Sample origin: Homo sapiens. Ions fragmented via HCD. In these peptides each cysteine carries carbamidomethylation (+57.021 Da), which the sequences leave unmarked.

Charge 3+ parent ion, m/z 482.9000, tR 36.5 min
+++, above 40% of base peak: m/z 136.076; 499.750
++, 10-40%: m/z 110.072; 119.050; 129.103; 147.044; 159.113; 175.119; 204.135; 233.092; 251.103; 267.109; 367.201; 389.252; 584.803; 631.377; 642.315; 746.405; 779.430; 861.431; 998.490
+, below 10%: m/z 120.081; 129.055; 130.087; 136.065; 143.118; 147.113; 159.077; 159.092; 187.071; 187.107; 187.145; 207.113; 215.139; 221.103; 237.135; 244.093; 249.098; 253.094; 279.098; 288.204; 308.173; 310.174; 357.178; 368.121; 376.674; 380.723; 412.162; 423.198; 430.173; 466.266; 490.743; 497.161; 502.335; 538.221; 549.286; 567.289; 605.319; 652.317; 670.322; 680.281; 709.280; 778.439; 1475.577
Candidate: YDAVHDDELTIR - 99%
PTMs: none; Calculated mass: 1445.6787 Da; Precursor error: -0.3 ppm; Backbone bonds with an ion: 11 of 11; Protein: CD2-associated protein (CD2AP, Q9Y5K6); Location: 10-21; Species: Homo sapiens; Measured neutral mass: 1445.678 Da
Labelled peaks:
110.072	imm. H
136.076	imm. Y
159.077	DA-CO internal
175.119	y1
187.071	DA internal
187.145	LT-CO internal
215.139	LT internal
237.135	VH internal
251.103	a2
253.094	HD internal
279.098	b2
288.204	y2
308.173	AVH internal
368.121	HDD internal
389.252	y3
423.198	DAVH internal
490.743	y8-H2O²⁺
497.161	HDDE internal
499.750	y8²⁺
502.335	y4
549.286	y9²⁺
584.803	y10²⁺
631.377	y5
642.315	y11²⁺
746.405	y6
861.431	y7
998.490	y8